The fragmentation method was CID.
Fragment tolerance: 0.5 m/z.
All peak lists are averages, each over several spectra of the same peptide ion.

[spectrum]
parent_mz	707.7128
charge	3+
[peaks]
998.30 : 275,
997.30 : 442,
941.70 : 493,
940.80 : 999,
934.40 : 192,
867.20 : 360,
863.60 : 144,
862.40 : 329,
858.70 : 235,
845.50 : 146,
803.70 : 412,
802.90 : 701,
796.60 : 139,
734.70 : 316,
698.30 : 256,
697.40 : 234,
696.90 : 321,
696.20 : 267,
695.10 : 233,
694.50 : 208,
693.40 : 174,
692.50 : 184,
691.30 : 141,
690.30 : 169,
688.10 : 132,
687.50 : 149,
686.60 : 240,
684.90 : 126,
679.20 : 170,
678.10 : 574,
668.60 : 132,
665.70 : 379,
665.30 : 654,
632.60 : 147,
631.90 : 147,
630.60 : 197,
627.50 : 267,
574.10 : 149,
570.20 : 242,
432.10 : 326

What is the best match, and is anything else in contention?
- KLFQHISEYLPSYSRPR - very strong

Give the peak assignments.
862.40 [y7+], 570.20 [y9++], 678.10 [y11++], 734.70 [y12++], 802.90 [y13++], 867.20 [y14++], 940.80 [y15++], 627.50 [y15+++], 997.30 [y16++], 665.30 [y16+++], 574.10 [b9++], 630.60 [b10++], 845.50 [y7-NH3+], 863.60 [y7+ isotope]

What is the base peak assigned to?
The ion observed at m/z 940.80 is y15++. It represents the last 15 residues (FQHISEYLPSYSRPR), charge 2+.

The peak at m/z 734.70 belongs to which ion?
m/z 734.70, ion y12++, the last 12 residues (ISEYLPSYSRPR), charge 2+.

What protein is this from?
Long-chain fatty acid transport protein 2 (Slc27a2, P97524), residues 541 to 557.

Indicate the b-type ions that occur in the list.
b9 and b10.